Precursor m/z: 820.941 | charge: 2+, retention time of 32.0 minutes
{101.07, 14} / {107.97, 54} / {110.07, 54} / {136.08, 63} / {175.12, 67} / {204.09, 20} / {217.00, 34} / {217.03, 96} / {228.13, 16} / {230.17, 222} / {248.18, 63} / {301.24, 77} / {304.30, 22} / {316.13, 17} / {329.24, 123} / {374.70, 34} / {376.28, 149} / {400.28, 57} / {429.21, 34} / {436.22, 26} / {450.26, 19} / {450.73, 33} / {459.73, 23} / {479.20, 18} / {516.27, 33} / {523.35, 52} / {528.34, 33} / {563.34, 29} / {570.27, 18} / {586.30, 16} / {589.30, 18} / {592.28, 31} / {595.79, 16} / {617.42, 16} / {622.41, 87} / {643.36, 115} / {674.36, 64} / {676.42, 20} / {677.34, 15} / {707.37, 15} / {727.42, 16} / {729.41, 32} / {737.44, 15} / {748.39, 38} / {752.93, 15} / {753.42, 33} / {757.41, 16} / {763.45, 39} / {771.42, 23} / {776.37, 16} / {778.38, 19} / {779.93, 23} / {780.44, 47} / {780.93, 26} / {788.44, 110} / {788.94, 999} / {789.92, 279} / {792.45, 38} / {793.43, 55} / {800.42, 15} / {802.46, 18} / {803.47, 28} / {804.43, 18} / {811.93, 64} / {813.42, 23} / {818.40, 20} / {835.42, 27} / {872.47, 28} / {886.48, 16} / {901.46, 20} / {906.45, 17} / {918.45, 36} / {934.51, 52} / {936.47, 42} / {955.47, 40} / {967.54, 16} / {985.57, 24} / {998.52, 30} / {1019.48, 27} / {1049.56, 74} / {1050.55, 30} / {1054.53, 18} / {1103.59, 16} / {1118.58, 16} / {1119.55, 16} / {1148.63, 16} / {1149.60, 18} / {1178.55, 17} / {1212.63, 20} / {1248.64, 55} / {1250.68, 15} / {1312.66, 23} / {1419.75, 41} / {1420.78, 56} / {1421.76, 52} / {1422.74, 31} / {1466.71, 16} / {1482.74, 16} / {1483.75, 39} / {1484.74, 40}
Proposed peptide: (tmt)-VAQDNM(ox)DVFK(tmt) - 99%
Elemental formula: C66[13C]8H119N15[15N]2O22S; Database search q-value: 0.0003; Residues whose order the peaks leave open: none
Annotation: y1+ (376.28); y2+ (523.35); y3+ (622.41); y4+ (737.44); y6+ (998.52); y9+ (1312.66); b1+ (329.24); b2+ (400.28); b3+ (528.34); b4+ (643.36); b5+ (757.41); b7+ (1019.48); y9-CH4SO+ (1248.64); b7-CH4SO+ (955.47); a1+ (301.24); a5+ (729.41); parent-CH4SO++ (788.94); parent-H2O++ (811.93); imm Q (101.07); tag ion (230.17)

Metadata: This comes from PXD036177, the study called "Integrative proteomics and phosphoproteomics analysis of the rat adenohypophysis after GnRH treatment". The sample was taken from Rattus norvegicus. Recorded for this sample: material: adenohypophysis; multiplexed conditions: negative control and GnRH (gonadorelin) treated. Protein cleavage by trypsin. Note that the data were acquired on Q Exactive HF with HCD fragmentation.